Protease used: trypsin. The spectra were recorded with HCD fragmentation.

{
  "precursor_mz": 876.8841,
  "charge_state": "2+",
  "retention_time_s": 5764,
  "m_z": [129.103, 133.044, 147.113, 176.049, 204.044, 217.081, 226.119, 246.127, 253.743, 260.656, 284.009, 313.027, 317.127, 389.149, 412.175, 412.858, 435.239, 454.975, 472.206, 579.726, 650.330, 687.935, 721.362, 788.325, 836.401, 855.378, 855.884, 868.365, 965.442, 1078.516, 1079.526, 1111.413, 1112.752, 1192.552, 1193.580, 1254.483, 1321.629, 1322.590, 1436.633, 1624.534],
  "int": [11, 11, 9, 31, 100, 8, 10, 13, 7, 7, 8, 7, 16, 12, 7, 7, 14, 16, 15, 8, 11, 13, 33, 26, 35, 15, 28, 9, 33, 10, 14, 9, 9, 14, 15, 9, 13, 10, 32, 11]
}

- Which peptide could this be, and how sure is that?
  [Carbamyl]-C[Carbamidomethyl]LDENLEDASQC[Carbamidomethyl]KK
Chance of being right: 99%
Not ruled out: none

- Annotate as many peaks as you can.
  {"129.10": "y1-H2O", "133.04": "immonium C(cam)", "147.11": "y1", "176.05": "a1", "204.04": "b1", "317.13": "b2", "435.24": "y3", "472.21": "internal LDEN", "650.33": "y5", "721.36": "y6", "788.33": "b6", "836.40": "y7", "868.37": "prec-NH3²⁺", "965.44": "y8", "1078.52": "y9", "1079.53": "y9 13C", "1192.55": "y10", "1321.63": "y11", "1436.63": "y12"}

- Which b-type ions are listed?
  b1, b2 and b6.

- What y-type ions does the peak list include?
  y1, y3, y5, y6, y7, y8, y9, y10, y11 and y12.

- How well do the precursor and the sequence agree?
  The calculated m/z equals 876.8800; accordingly, the error equals +4.7 ppm.

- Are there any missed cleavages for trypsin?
  The number of missed sites is 1: after K13.